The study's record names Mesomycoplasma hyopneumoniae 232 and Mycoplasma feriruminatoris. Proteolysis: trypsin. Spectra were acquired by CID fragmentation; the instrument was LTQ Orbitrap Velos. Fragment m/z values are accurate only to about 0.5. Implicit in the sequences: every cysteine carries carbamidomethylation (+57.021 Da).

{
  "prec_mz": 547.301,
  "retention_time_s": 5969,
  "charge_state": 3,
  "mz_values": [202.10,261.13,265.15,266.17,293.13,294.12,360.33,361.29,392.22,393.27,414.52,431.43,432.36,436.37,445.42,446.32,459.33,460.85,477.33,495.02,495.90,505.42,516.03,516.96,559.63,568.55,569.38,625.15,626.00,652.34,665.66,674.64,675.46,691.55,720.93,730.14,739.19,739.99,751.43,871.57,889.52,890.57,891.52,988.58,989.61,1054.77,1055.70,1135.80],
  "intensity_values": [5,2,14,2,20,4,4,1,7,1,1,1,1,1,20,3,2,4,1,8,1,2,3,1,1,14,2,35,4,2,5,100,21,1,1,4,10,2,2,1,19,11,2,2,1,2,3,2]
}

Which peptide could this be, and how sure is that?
{"YEVLFVPTHFIFK": "high, 99%"}

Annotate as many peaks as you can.
265.15 = a2 | 293.13 = b2 | 392.22 = b3 | 393.27 = b3 isotope | 445.42 = y7²⁺ | 495.02 = y8²⁺ | 505.42 = b4 | 568.55 = y9²⁺ | 625.15 = y10²⁺ | 652.34 = b5 | 674.64 = y11²⁺ | 730.14 = y12-H2O²⁺ | 739.19 = y12²⁺ | 751.43 = b6 | 889.52 = y7 | 890.57 = y7 isotope | 988.58 = y8 | 989.61 = y8 isotope

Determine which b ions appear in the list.
b2, b3, b4, b5 and b6.

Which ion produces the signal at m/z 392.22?
For m/z 392.22, the assignment is b3: the first 3 residues (YEV), charge 1+.

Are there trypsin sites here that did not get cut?
None.

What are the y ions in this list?
y7, y8, y9, y10, y11 and y12.